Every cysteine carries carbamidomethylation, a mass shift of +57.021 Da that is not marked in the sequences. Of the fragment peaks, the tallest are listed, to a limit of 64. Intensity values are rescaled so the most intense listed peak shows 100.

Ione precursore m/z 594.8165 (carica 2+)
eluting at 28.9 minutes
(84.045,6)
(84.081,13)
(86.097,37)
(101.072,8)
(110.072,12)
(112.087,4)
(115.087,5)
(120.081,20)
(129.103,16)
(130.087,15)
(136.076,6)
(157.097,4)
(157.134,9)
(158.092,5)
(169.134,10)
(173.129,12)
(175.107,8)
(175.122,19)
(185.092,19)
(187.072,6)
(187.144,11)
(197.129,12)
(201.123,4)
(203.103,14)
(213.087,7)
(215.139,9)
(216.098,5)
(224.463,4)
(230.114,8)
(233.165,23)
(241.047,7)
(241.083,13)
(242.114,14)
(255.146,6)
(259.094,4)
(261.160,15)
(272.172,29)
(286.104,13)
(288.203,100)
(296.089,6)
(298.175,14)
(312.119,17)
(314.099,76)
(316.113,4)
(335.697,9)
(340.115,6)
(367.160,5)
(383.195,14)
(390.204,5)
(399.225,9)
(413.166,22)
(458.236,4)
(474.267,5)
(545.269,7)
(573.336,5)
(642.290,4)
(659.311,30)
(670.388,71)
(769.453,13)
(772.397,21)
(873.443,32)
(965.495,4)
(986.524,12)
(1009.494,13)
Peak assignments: 84.045 is immonium E-H2O, 86.097 is immonium L/I, 112.087 is immonium R-NH3, 158.092 is y1-NH3+, 175.107 is a2+, 175.122 is y1+, 185.092 is b2-H2O+, 203.103 is b2+, 255.146 is y2-NH3+, 272.172 is y2+, 298.175 is b3-H2O+, 399.225 is b4-H2O+, 458.236 is y4+, 545.269 is y5+, 642.290 is y6-NH3+, 659.311 is y6+, 772.397 is y7+, 873.443 is y8+, 986.524 is y9+
Best hit: TTLTINSGEPR
ID confidence: 0.99
Theoretical neutral mass: 1187.6146 Da
Mass error: +3.2 ppm
Matched intensity: 30%
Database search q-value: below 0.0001
Observed mass: 1187.618 Da

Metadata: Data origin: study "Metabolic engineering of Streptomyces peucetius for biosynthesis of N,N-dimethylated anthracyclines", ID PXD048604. The sample was sourced from Streptomyces peucetius subsp. caesius. The peptides result from digestion with trypsin. Data were collected with HCD fragmentation on Q Exactive HF.